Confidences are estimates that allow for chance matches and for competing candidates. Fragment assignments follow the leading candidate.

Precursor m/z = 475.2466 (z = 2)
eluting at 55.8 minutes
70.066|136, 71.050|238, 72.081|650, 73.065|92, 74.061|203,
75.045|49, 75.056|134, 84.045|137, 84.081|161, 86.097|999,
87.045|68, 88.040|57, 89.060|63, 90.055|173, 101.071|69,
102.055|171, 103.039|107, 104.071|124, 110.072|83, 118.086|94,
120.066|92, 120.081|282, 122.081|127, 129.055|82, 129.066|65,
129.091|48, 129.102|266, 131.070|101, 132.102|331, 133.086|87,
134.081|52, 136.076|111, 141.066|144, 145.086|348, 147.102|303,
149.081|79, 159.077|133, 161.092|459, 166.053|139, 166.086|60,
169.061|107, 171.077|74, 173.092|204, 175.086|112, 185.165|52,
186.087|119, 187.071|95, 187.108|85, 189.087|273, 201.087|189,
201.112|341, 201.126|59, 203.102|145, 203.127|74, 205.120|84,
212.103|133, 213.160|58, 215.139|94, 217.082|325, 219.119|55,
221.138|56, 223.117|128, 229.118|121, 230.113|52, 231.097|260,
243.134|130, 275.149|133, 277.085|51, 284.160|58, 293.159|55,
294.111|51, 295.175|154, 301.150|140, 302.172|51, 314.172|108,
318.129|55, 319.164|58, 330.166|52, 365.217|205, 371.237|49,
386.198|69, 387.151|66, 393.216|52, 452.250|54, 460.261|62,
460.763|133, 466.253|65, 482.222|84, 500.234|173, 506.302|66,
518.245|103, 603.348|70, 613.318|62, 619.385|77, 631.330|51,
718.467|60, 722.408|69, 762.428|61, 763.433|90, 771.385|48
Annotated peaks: 74.06 -> T immonium, 84.05 -> E-H2O immonium, 86.10 -> L/I immonium, 90.06 -> y(1), 102.06 -> E immonium, 161.09 -> y(2), 189.09 -> a(2), 212.10 -> GTA-H2O internal, 217.08 -> b(2), 230.11 -> GTA internal, 284.16 -> TSL-H2O internal, 301.15 -> y(4)-H2O, 302.17 -> TSL internal, 318.13 -> b(3), 319.16 -> y(4), 387.15 -> b(4)-H2O, 500.23 -> b(5)-H2O, 518.25 -> b(5), 613.32 -> b(6)-H2O, 631.33 -> b(6), 771.39 -> b(8)-H2O
ID: SETSLIGTAA
Match confidence: 0.99
Modifications: none
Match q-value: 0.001
Protein match: Squalene monooxygenase (SQLE, Q14534)
Protein positions: 105-114

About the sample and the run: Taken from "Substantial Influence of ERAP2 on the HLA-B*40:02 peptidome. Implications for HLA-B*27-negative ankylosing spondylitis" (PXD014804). The sample is from Homo sapiens. Sample conditions: strain: HMy2.C1R transfected with HLA-B*40:02; material: B lymphoblastoid cells; extract: HLA class I-bound peptides (W6/32 immunoaffinity, acid elution). The experiment did not involve protease digestion of the sample. Instrument = Q Exactive; fragmentation = HCD.